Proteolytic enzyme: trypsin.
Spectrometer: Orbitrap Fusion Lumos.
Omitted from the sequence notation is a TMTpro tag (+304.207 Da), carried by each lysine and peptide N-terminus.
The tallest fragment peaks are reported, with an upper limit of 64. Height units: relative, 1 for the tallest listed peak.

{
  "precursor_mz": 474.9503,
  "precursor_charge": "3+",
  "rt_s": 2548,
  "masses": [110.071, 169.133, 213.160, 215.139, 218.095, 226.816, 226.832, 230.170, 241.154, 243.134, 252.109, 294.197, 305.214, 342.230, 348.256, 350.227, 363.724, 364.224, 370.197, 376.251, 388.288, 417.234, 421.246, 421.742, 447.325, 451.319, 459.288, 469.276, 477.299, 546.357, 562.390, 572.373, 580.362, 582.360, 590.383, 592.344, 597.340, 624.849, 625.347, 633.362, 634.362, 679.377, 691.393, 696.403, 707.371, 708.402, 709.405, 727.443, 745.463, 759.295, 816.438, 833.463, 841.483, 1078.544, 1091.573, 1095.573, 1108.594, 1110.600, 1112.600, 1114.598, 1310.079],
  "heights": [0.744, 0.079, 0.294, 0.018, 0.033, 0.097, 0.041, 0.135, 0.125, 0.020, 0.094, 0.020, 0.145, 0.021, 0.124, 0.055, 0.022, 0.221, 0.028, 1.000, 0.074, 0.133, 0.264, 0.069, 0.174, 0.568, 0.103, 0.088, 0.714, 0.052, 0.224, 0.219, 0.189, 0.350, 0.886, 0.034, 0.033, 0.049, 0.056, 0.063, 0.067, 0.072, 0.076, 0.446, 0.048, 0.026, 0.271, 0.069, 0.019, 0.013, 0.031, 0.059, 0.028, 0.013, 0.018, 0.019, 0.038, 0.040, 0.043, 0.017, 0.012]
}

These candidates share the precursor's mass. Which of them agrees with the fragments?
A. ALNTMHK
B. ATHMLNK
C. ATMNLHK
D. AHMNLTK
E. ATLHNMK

(E)
b and y ions matched in the spectrum: 2 for A, 3 for B, 3 for C, 2 for D and 12 for E.

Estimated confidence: 0.99
Marked peaks:
immonium H: 110.071
internal TL: 215.139
internal HN: 252.109
intact tag: 305.214
a1: 348.256
b4++: 364.224
b1: 376.251
y4++: 417.234
b5++: 421.246
y1: 451.319
b2-H2O: 459.288
precursor-NH3+++: 469.276
b2: 477.299
a3: 562.390
b3-H2O: 572.373
y2: 582.360
b3: 590.383
y3-NH3: 679.377
y3: 696.403
b4: 727.443
y4-NH3: 816.438
y4: 833.463
b5: 841.483